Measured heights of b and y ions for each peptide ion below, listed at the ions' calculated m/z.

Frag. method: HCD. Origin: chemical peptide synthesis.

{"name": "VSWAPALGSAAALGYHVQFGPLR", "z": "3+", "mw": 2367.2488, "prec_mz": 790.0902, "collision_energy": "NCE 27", "msms": {"175.119": [2, "y1"], "187.108": [3, "b2"], "373.187": [13, "b3"], "385.256": [1, "y3"], "442.277": [2, "y4"], "444.224": [13, "b4"], "587.312": [1, "y10++"], "589.346": [2, "y5"], "679.372": [2, "y12++"], "714.891": [2, "y13++"], "717.404": [3, "y6"], "725.398": [2, "b7"], "750.410": [3, "y14++"], "793.926": [4, "y15++"], "816.473": [2, "y7"], "822.436": [21, "y16++"], "878.978": [11, "y17++"], "914.497": [7, "y18++"], "953.532": [4, "y8"], "963.023": [100, "y19++"], "998.542": [15, "y20++"], "1091.581": [4, "y21++"], "1116.595": [3, "y9"], "1135.097": [3, "y22++"], "1173.616": [7, "y10"], "1286.700": [3, "y11"], "1357.738": [3, "y12"], "1499.812": [1, "y14"]}}

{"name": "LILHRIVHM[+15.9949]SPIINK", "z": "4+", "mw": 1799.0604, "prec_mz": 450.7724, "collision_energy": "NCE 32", "msms": {"147.113": [92, "y1"], "227.175": [58, "b2"], "244.166": [6, "y4++"], "261.156": [92, "y2"], "292.692": [37, "y5++"], "317.213": [6, "b5++"], "374.240": [65, "y3"], "377.227": [13, "b9+++"], "477.318": [8, "b4"], "478.255": [12, "y8++"], "487.324": [19, "y4"], "487.610": [21, "y12+++"], "491.819": [40, "b8++"], "525.305": [100, "y13+++"], "562.999": [63, "y14+++"], "565.337": [15, "b9++"], "584.377": [88, "y5"], "608.853": [25, "b10++"], "633.419": [13, "b5"], "657.379": [46, "b11++"], "662.382": [12, "y11++"], "671.409": [37, "y6"], "713.921": [21, "b12++"], "730.911": [29, "y12++"], "787.453": [8, "y13++"], "818.444": [15, "y7"], "845.572": [15, "b7"]}}

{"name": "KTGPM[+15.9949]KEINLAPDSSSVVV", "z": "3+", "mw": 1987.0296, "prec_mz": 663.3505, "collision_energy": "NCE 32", "msms": {"118.086": [19, "y1"], "217.155": [100, "y2"], "230.150": [6, "b2"], "287.171": [3, "b3"], "451.244": [2, "b8++"], "508.266": [3, "b9++"], "531.260": [6, "b5"], "564.808": [9, "b10++"], "600.326": [72, "b11++"], "648.853": [6, "b12++"], "659.354": [3, "b6"], "706.366": [61, "b13++"], "749.882": [23, "b14++"], "788.397": [4, "b7"], "789.399": [2, "y8"], "793.398": [17, "b15++"], "836.914": [37, "b16++"], "851.440": [2, "y16++"], "860.436": [1, "y9"], "886.448": [16, "b17++"], "901.481": [5, "b8"], "935.983": [2, "b18++"], "1015.524": [4, "b9"], "1128.608": [9, "b10"], "1199.645": [50, "b11"], "1200.647": [26, "y12"]}}

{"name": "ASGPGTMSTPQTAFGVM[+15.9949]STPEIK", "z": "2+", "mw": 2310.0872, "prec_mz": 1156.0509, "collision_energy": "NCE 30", "msms": {"147.113": [3, "y1"], "260.197": [16, "y2"], "313.151": [5, "b4"], "471.220": [12, "b6"], "486.292": [81, "y4"], "587.340": [12, "y5"], "602.260": [18, "b7"], "674.372": [16, "y6"], "689.292": [4, "b8"], "761.385": [14, "y14++"], "790.340": [14, "b9"], "821.407": [29, "y7"], "920.476": [5, "y8"], "977.497": [27, "y9"], "1048.506": [22, "y20++"], "1077.016": [14, "y21++"], "1124.566": [27, "y10"], "1195.603": [19, "y11"], "1296.650": [17, "y12"], "1521.762": [100, "y14"], "1622.809": [11, "y15"], "1709.841": [17, "y16"]}}

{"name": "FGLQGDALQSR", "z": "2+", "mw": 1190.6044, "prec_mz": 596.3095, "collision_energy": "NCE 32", "msms": {"175.119": [12, "y1"], "205.097": [25, "b2"], "262.151": [11, "y2"], "318.181": [14, "b3"], "390.210": [14, "y3"], "437.723": [5, "y8++"], "446.240": [4, "b4"], "494.265": [3, "y9++"], "503.294": [12, "y4"], "574.331": [35, "y5"], "689.358": [15, "y6"], "746.379": [100, "y7"], "874.438": [45, "y8"], "987.522": [5, "y9"], "1044.543": [11, "y10"]}}

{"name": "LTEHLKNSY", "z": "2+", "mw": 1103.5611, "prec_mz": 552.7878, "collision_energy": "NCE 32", "msms": {"182.081": [100, "y1"], "215.139": [50, "b2"], "269.113": [78, "y2"], "381.201": [74, "y6++"], "383.156": [17, "y3"], "418.735": [10, "b7++"], "445.722": [26, "y7++"], "462.251": [35, "b8++"], "481.241": [76, "b4"], "496.246": [70, "y8++"], "511.251": [83, "y4"], "594.325": [59, "b5"], "624.335": [58, "y5"], "722.420": [23, "b6"], "761.394": [80, "y6"], "836.462": [16, "b7"], "890.437": [41, "y7"], "923.495": [15, "b8"], "991.484": [36, "y8"]}}

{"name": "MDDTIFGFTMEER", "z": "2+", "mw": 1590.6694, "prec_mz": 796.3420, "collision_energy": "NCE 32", "msms": {"175.119": [9, "y1"], "247.075": [11, "b2"], "304.162": [9, "y2"], "362.102": [14, "b3"], "433.204": [3, "y3"], "463.149": [20, "b4"], "564.245": [6, "y4"], "576.233": [3, "b5"], "665.292": [12, "y5"], "812.361": [10, "y6"], "869.382": [53, "y7"], "1016.451": [100, "y8"], "1129.535": [17, "y9"], "1230.582": [6, "y10"], "1345.609": [6, "y11"], "1460.636": [3, "y12"]}}

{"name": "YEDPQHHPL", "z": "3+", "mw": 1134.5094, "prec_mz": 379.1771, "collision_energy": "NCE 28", "msms": {"132.102": [3, "y1"], "229.155": [80, "y2"], "252.140": [2, "y4++"], "293.113": [11, "b2"], "316.169": [2, "y5++"], "364.696": [100, "y6++"], "366.214": [10, "y3"], "408.140": [12, "b3"], "422.209": [22, "y7++"], "454.188": [5, "b7++"], "486.730": [14, "y8++"], "503.272": [18, "y4"], "631.331": [7, "y5"], "728.384": [14, "y6"], "770.310": [3, "b6"]}}

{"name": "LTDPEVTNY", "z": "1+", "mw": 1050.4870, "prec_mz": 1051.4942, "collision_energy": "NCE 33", "msms": {"215.139": [20, "b2"], "296.124": [49, "y2"], "330.166": [65, "b3"], "397.172": [24, "y3"], "427.219": [88, "b4"], "496.240": [22, "y4"], "556.261": [100, "b5"], "625.283": [15, "y5"], "655.330": [83, "b6"], "722.336": [58, "y6"], "756.377": [23, "b7"], "870.420": [11, "b8"]}}

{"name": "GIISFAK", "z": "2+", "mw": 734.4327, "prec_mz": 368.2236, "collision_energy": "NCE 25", "msms": {"147.113": [5, "y1"], "171.113": [18, "b2"], "218.150": [13, "y2"], "283.171": [5, "y5++"], "284.197": [1, "b3"], "365.218": [13, "y3"], "452.250": [41, "y4"], "565.334": [100, "y5"]}}

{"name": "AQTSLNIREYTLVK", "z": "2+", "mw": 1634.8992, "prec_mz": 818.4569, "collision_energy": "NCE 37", "msms": {"147.113": [93, "y1"], "200.103": [100, "b2"], "246.181": [49, "y2"], "301.151": [19, "b3"], "359.265": [11, "y3"], "388.183": [2, "b4"], "460.313": [5, "y4"], "615.310": [3, "b6"], "623.376": [4, "y5"], "668.385": [4, "y11++"], "718.909": [4, "y12++"], "728.394": [4, "b7"], "752.419": [4, "y6"], "782.938": [2, "y13++"], "884.495": [11, "b8"], "908.520": [9, "y7"], "1013.537": [15, "b9"], "1021.604": [9, "y8"], "1135.647": [19, "y9"], "1176.601": [8, "b10"], "1248.731": [14, "y10"], "1277.648": [36, "b11"], "1335.763": [27, "y11"], "1390.733": [28, "b12"], "1436.811": [39, "y12"], "1489.801": [8, "b13"]}}

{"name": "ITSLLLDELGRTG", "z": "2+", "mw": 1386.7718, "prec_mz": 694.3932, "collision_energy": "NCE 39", "msms": {"215.139": [47, "b2"], "302.171": [25, "b3"], "333.188": [11, "y3"], "390.210": [31, "y4"], "415.255": [18, "b4"], "503.294": [36, "y5"], "632.336": [84, "y6"], "747.363": [91, "y7"], "860.447": [100, "y8"], "973.531": [80, "y9"], "1086.615": [14, "y10"], "1173.647": [54, "y11"], "1274.695": [13, "y12"]}}

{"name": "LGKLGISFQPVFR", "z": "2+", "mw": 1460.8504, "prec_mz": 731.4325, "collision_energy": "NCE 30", "msms": {"171.113": [2, "b2"], "175.119": [8, "y1"], "299.208": [24, "b3"], "322.187": [4, "y2"], "412.292": [50, "b4"], "469.313": [19, "b5"], "518.309": [25, "y4"], "582.397": [22, "b6"], "646.367": [34, "y5"], "669.429": [4, "b7"], "674.890": [13, "y12++"], "793.436": [18, "y6"], "816.498": [3, "b8"], "880.468": [72, "y7"], "944.556": [8, "b9"], "993.552": [20, "y8"], "1050.573": [100, "y9"], "1163.657": [52, "y10"]}}

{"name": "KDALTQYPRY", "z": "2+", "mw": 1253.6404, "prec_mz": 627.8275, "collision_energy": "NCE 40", "msms": {"182.081": [3, "y1"], "244.129": [37, "b2"], "315.166": [21, "b3"], "338.182": [7, "y2"], "428.250": [6, "b4"], "435.235": [60, "y3"], "506.267": [2, "y8++"], "537.291": [2, "b9++"], "598.298": [38, "y4"], "657.357": [1, "b6"], "726.357": [36, "y5"], "827.405": [100, "y6"], "917.473": [1, "b8"], "940.489": [38, "y7"], "1011.526": [74, "y8"], "1126.553": [73, "y9"]}}